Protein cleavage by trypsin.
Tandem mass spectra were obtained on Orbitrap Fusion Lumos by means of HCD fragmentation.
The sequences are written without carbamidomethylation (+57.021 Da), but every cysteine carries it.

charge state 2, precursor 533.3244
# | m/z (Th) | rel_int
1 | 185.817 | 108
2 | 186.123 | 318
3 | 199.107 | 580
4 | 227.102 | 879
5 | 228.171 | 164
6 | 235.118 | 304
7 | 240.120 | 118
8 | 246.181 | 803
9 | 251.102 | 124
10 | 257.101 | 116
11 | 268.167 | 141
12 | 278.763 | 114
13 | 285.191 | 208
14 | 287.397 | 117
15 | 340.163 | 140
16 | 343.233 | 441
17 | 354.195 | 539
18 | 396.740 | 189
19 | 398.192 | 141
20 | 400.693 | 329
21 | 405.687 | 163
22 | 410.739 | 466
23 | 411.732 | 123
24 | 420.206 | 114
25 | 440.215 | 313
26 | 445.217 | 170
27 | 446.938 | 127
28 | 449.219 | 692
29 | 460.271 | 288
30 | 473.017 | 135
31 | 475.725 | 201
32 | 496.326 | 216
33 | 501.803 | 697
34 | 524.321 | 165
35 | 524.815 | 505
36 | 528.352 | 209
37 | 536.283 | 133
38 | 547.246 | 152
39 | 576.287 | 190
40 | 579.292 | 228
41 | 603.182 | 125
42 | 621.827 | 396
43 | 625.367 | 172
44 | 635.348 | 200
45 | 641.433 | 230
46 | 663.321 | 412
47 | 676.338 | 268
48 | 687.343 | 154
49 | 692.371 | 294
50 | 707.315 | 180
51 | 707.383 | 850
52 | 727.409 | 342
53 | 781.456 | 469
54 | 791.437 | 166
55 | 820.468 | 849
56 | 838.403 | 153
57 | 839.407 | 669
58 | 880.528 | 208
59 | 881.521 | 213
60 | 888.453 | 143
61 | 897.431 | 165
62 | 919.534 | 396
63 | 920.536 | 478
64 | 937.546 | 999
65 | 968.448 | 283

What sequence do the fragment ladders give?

With a charge of 2+, the precursor at m/z 533.3244 amounts to 1064.634 Da as a neutral molecule.

y series, read from the C-terminus, beginning at water plus a proton (19.018):
y2 246.181: +227.163 = a gap consistent with K + V
y4 496.326: +250.145 = a gap consistent with H + L/I
y5 625.367: +129.041 = E
y ion 781.456: +156.089 = a gap consistent with R, or G + V
y ion 880.528: +99.072 = V
y ion 937.546: +57.018 = G
Delta (MH+ - last y): 128.10 = K

The b ladder begins at 1.007 (a proton) and is read from the N-terminus:
b2 186.123: +185.116 = a gap consistent with G + K
b3 285.191: +99.068 = V
b ion 707.383: +422.192 = a stretch of undetermined residues
b ion 820.468: +113.085 = L/I
b ion 919.534: +99.066 = V
Subtracting water and the last b ion from MH+: 128.10 = K

Between the cleavages of b 707.383 and y 496.326, by the precursor mass: 137.06 = H

These steps get as far as KGV[156.089 Da]EHLVK, leaving the gaps open. Any L could be I.

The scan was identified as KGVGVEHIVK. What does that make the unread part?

GV accounts for the 156.089 gap (calc. 156.090).
The peptide's calculated mass is 1064.634 Da.

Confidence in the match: high, 99%
Interpreted peaks: b2 = 186.123 | y2-18 = 228.171 | y2 = 246.181 | b3-17 = 268.167 | b3 = 285.191 | b7^2 = 354.195 | b8^2 = 410.739 | b9^2 = 460.271 | y4 = 496.326 | parent-18^2 = 524.321 | parent-17^2 = 524.815 | y5 = 625.367 | b7 = 707.383 | y7 = 781.456 | b8 = 820.468 | y8 = 880.528 | b9 = 919.534 | y9 = 937.546